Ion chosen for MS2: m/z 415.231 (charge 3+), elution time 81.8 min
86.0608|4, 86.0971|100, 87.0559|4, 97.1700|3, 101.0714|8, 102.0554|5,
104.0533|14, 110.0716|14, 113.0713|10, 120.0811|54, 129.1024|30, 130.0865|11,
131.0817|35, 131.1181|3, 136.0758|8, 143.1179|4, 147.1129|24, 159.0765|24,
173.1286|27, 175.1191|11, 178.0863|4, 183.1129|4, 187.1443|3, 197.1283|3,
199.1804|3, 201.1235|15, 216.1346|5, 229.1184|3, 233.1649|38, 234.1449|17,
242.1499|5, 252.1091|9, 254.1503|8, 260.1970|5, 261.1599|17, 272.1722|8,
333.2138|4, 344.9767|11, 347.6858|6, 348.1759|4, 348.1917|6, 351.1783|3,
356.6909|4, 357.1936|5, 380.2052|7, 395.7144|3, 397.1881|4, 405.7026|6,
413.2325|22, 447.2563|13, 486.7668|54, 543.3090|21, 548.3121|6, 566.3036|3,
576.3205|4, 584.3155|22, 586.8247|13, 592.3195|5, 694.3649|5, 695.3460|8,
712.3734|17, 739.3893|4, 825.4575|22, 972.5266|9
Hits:
1) ASLFLQHNVSK (99%)
Elemental formula: C56H90N16O16 | Theoretical neutral mass: 1242.6721 Da | Share of listed intensity explained: 82% | Bond coverage: 10 of 10 | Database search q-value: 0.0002 | Observed mass: 1242.671 Da
Fragment annotation: y1 = 147.1129, y2 = 234.1449, y3 = 333.2138, y4 = 447.2563, y5 = 584.3155, y6 = 712.3734, y6^2 = 356.6909, y7 = 825.4575, y7^2 = 413.2325, y8 = 972.5266, y8^2 = 486.7668, y9^2 = 543.3090, y10^2 = 586.8247, b2 = 159.0765, y1-H2O = 129.1024, y1-NH3 = 130.0865, y2-H2O = 216.1346, y5-H2O = 566.3036, y6-H2O = 694.3649, y6-NH3 = 695.3460, y6-H2O^2 = 347.6858, y6-NH3^2 = 348.1759, b3-H2O = 254.1503, a2 = 131.0817, int(SL-CO) = 173.1286, int(SL-H2O) = 183.1129, int(SL) = 201.1235, int(LF-CO) = 233.1649, int(LQ) = 242.1499, int(HN) = 252.1091, int(LF) = 261.1599, int(SLF) = 348.1917, int(HNV) = 351.1783, immonium L/I = 86.0971, immonium N = 87.0559, immonium Q = 101.0714, immonium H = 110.0716, immonium F = 120.0811

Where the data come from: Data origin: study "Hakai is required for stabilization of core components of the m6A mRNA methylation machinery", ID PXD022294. Biological source: Drosophila melanogaster. Recorded for this sample: strain: S2R+; material: cells; genotype: control knockdown (lacZ dsRNA). Digestion was done with trypsin. Spectra were acquired by HCD fragmentation; the instrument was Q Exactive Plus.